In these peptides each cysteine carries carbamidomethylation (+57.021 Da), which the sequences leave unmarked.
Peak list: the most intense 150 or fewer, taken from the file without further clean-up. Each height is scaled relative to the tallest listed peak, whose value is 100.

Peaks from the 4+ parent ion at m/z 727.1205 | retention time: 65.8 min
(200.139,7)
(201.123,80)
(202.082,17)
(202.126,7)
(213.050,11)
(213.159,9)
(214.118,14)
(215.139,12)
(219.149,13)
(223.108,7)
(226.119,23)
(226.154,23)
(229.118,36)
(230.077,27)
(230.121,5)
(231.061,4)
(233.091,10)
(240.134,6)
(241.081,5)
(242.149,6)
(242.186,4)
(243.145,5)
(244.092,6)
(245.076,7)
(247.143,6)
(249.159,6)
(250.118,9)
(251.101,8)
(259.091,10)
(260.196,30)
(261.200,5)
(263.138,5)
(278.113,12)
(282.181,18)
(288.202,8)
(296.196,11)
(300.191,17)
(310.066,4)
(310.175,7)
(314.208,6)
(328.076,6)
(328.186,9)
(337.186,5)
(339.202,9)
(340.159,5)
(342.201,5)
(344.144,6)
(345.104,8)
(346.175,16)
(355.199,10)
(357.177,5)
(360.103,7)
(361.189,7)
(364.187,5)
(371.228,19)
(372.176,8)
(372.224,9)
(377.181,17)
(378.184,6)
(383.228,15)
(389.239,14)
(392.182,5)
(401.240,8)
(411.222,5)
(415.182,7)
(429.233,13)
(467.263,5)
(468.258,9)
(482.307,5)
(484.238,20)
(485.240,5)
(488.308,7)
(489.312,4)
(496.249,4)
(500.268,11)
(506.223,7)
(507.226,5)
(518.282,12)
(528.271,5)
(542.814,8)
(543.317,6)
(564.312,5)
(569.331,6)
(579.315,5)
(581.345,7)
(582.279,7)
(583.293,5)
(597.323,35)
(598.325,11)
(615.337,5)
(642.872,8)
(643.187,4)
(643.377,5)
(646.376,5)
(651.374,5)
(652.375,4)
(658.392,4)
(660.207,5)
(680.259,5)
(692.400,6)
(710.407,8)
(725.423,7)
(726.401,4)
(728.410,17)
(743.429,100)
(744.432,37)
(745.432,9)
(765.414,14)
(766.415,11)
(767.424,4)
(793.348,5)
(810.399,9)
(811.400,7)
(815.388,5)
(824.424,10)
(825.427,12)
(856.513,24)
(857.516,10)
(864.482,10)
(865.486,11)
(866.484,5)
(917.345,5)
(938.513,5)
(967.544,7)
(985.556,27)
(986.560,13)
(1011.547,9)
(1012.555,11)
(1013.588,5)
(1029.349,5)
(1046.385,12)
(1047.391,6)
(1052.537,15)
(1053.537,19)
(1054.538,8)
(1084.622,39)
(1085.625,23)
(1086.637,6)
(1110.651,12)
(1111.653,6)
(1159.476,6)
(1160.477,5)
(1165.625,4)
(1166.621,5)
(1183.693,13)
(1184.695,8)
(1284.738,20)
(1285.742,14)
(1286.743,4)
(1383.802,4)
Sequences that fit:
- NDDEDAKEELYSLVTVVEIPKEELK 99%
Modified residues: none | Formula: C127H205N29O48 | Precursor mass error: +1.3 ppm | Share of listed intensity explained: 51% | Bond coverage: 17 of 24 | Neutral mass: 2904.453 Da
Fragment matches: 202.082: a2; 213.050: b2-17; 230.077: b2; 242.186: y2-18; 260.196: y2; 261.200: y2 13C; 282.181: internal SLV-18; 296.196: internal LVT-18; 300.191: internal SLV; 310.175: internal VVE-18; 314.208: internal LVT; 328.076: b3-17; 328.186: internal VVE; 337.186: internal PKE-18; 342.201: internal VEI; 345.104: b3; 346.175: internal LYS-18; 355.199: internal PKE; 360.103: internal DDE; 364.187: internal LYS; 371.228: y3-18; 372.176: internal EEL; 389.239: y3; 401.240: internal SLVT; 429.233: internal TVVE; 484.238: internal PKEE; 485.240: internal PKEE 13C; 500.268: y4-18; 518.282: y4; 542.814: y9(2+); 543.317: y9(2+) 13C; 597.323: internal PKEEL; 598.325: internal PKEEL 13C; 642.872: y11(2+); 643.187: b6-17; 643.377: y11(2+) 13C; 646.376: y5; 660.207: b6; 725.423: y6-18; 743.429: y6; 744.432: y6 13C; 745.432: y6 13C2; 856.513: y7; 857.516: y7 13C; 865.486: y15-17(2+); 917.345: b8; 967.544: y8-18; 985.556: y8; 986.560: y8 13C; 1046.385: b9; 1047.391: b9 13C; 1084.622: y9; 1085.625: y9 13C; 1086.637: y9 13C2; 1159.476: b10; 1160.477: b10 13C; 1183.693: y10; 1184.695: y10 13C; 1284.738: y11; 1285.742: y11 13C; 1286.743: y11 13C2; 1383.802: y12
Another precursor seems to contribute: KNPQLQDLDIFVNYVEIK (3+), giving 243.145: b2; 468.258: b4; 488.308: y4; 651.374: y5; 765.414: y6; 824.424: b7; 864.482: y7; 1011.547: y8; 1052.537: b9; 1165.625: b10

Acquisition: The digesting enzyme was trypsin. Fragmentation by HCD.